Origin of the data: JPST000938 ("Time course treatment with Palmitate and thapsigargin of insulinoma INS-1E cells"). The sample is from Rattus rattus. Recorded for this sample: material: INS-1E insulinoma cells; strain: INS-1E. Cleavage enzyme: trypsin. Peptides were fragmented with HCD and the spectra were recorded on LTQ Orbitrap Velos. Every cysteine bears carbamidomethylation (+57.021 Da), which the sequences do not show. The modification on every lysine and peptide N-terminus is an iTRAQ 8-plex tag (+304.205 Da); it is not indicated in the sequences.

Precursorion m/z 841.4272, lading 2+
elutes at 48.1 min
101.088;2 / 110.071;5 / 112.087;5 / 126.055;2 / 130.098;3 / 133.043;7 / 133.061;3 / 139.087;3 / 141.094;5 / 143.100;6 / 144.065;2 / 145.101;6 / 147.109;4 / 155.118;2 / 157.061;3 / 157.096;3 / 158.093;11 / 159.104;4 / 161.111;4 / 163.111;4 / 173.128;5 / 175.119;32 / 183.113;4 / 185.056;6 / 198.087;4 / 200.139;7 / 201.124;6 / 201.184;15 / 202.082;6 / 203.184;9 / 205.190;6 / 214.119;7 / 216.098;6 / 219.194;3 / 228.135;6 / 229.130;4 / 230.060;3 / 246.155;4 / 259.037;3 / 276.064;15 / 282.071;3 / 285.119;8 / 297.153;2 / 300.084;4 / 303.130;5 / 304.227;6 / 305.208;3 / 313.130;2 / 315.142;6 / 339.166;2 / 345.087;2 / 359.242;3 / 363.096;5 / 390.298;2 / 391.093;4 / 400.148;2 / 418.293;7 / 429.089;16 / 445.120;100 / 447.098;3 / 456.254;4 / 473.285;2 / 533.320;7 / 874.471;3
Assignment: LDCDSNTVNLAR
How sure: very strong, 99%
PTMs: only the fixed ones
Formula: C61[13C]7H116N21[15N]O25S
Precursor mass error: -0.6 ppm
Cleavages seen: 7 of 11
Observed mass: 1680.840 Da
Order not shown by the fragments: C3-D4, S5-V8
Fragment assignments: immonium R-NH3 112.087 | immonium C(cam) 133.043 | y1-NH3 158.093 | y1 175.119 | y2-NH3 229.130 | y2 246.155 | tag ion 305.208 | y3 359.242 | a1 390.298 | b1 418.293 | y4-NH3 456.254 | y4 473.285 | b2 533.320 | y8 874.471